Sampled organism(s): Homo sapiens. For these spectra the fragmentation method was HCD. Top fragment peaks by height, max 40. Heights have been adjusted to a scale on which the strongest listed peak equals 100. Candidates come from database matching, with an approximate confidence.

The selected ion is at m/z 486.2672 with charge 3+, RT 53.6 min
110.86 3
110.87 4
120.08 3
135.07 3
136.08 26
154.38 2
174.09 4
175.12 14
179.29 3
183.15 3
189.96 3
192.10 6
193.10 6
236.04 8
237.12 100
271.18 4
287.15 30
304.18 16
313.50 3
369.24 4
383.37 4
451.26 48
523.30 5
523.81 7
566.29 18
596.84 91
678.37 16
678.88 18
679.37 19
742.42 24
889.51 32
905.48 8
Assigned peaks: 120.08 -> imm. F | 136.08 -> imm. Y | 175.12 -> y1 | 237.12 -> a2 | 271.18 -> y2-NH3 | 304.18 -> FR internal | 451.26 -> y3 | 523.30 -> y8^2 | 566.29 -> y4 | 596.84 -> y9^2 | 678.37 -> y10^2 | 678.88 -> y10^2 isotope | 679.37 -> y5 | 889.51 -> y7
Interpretation: TYFRPILDYLR
Match confidence: high
Other possibilities: none in contention
Modifications: none; Elemental formula: C70H105N17O17; Precursor mass error: -5.3 ppm; Explained intensity: 77%; Bond coverage: 8 of 10; Protein match: BTB/POZ domain-containing protein KCTD14 (KCTD14, Q9BQ13); Residues: 84-94; Residues whose order the peaks leave open: P5-I6, Y9-L10